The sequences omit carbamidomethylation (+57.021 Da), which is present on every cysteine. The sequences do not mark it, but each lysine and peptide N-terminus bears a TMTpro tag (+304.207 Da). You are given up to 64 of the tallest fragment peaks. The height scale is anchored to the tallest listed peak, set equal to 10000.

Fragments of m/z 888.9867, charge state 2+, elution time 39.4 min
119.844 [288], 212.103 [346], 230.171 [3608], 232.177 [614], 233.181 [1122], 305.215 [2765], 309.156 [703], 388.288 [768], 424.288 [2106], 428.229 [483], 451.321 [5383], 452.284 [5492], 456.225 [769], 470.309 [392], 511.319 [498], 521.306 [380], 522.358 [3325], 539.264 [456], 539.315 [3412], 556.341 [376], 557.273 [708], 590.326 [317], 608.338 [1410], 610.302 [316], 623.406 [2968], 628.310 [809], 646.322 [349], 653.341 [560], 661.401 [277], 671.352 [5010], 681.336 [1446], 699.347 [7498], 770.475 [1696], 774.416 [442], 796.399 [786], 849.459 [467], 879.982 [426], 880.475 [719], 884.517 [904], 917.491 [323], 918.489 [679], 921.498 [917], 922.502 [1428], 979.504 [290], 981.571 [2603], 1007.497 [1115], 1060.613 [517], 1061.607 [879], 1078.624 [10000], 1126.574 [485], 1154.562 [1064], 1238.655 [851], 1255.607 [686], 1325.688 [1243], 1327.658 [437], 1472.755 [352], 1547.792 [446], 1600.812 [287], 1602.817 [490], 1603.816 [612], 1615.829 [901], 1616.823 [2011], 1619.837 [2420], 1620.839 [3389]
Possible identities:
  FSCPPNFTAK | near certain, 99%
Modified residues: only the fixed ones | Formula: C69[13C]14H127N15[15N]4O21S | Calculated mass: 1775.9526 Da | Error: +3.5 ppm | Cleavages seen: 9 of 9 | Taxon: Homo sapiens
Explained peaks:
119.844 [288] [?], 212.103 [346] [int PN], 230.171 [3608] [?], 232.177 [614] [?], 233.181 [1122] [?], 305.215 [2765] [whole tag], 309.156 [703] [int PPN], 388.288 [768] [?], 424.288 [2106] [a1], 428.229 [483] [?], 451.321 [5383] [y1], 452.284 [5492] [b1], 456.225 [769] [int PPNF], 470.309 [392] [?], 511.319 [498] [a2], 521.306 [380] [b2-H2O], 522.358 [3325] [y2], 539.264 [456] [?], 539.315 [3412] [b2], 556.341 [376] [?], 557.273 [708] [int PPNFT], 590.326 [317] [?], 608.338 [1410] [?], 610.302 [316] [?], 623.406 [2968] [y3], 628.310 [809] [int PPNFTA], 646.322 [349] [?], 653.341 [560] [?], 661.401 [277] [?], 671.352 [5010] [a3], 681.336 [1446] [b3-H2O], 699.347 [7498] [b3], 770.475 [1696] [y4], 774.416 [442] [?], 796.399 [786] [b4], 849.459 [467] [?], 879.982 [426] [prec-H2O^2], 880.475 [719] [prec-NH3^2], 884.517 [904] [y5], 917.491 [323] [?], 918.489 [679] [?], 921.498 [917] [?], 922.502 [1428] [?], 979.504 [290] [a6], 981.571 [2603] [y6], 1007.497 [1115] [b6], 1060.613 [517] [y7-H2O], 1061.607 [879] [?], 1078.624 [10000] [y7], 1126.574 [485] [a7], 1154.562 [1064] [b7], 1238.655 [851] [y8], 1255.607 [686] [b8], 1325.688 [1243] [y9], 1327.658 [437] [?], 1472.755 [352] [?], 1547.792 [446] [?], 1600.812 [287] [?], 1602.817 [490] [?], 1603.816 [612] [?], 1615.829 [901] [?], 1616.823 [2011] [?], 1619.837 [2420] [?], 1620.839 [3389] [?]

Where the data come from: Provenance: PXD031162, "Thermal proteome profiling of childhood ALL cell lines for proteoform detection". The sample was sourced from Homo sapiens. The digesting enzyme was trypsin. The measurements used Q Exactive HF as the mass spectrometer and HCD for fragmentation.